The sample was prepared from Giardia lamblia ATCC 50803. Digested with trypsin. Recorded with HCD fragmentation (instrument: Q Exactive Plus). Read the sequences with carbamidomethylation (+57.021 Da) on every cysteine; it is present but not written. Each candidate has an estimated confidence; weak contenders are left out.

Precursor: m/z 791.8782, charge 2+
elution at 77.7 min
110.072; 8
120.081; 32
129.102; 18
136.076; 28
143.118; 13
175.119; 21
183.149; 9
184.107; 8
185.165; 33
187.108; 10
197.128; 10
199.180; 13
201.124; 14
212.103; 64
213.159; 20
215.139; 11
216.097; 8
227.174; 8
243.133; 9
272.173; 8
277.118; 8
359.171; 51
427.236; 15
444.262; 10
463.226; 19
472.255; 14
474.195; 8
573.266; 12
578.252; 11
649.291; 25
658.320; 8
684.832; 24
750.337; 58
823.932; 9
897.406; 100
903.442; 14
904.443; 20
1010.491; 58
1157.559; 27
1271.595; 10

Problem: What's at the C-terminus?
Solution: The residue is arginine (R).

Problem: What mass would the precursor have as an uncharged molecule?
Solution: First m/z − 1.00728, then × 2: 1581.742 Da.

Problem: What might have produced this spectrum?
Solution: VDPNFLFTADNSSR
How sure: high, 99%
Other candidates: -

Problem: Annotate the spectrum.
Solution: {"175.119": "y(1)+", "463.226": "y(4)+", "578.252": "y(5)+", "649.291": "y(6)+", "750.337": "y(7)+", "897.406": "y(8)+", "1010.491": "y(9)+", "1157.559": "y(10)+", "1271.595": "y(11)+", "684.832": "y(12)++", "573.266": "b(5)+", "187.108": "a(2)+", "184.107": "internal PN-CO", "212.103": "internal PN", "359.171": "internal PNF", "472.255": "internal PNFL", "474.195": "internal DPNF", "120.081": "Imm-F"}

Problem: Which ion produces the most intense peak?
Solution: m/z 897.406 is due to y(8)+, that is, the last 8 residues (FTADNSSR), charge 1+.

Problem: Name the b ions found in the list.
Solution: b5.

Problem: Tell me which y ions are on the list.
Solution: y1, y4, y5, y6, y7, y8, y9, y10, y11 and y12.